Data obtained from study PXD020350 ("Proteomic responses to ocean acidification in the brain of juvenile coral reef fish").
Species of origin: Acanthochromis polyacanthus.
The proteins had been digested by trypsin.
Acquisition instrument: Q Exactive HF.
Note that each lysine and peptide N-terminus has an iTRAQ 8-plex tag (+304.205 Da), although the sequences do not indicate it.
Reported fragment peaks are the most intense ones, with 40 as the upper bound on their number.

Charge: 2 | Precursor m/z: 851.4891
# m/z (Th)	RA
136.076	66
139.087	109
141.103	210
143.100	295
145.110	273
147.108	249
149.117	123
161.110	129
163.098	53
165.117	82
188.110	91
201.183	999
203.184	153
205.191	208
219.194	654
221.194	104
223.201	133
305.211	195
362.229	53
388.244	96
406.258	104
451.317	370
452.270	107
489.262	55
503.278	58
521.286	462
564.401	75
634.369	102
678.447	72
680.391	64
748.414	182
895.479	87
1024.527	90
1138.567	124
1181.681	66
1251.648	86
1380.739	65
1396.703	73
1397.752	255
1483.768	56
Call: TDLNFENLK
Reliability: highly likely, 90%
Formula: C62[13C]14H124N18[15N]2O23 | Calculated mass: 1700.9559 Da | Intensity explained: 30% | Backbone bonds with an ion: 8 of 8 | Precursor neutral mass: 1700.964 Da | Residues whose order the peaks leave open: none
Fragment annotation:
305.211,whole tag
406.258,b1
451.317,y1
503.278,b2-H2O
521.286,b2
564.401,y2
634.369,b3
678.447,y3
748.414,b4
895.479,b5
1024.527,b6
1138.567,b7
1181.681,y7
1251.648,b8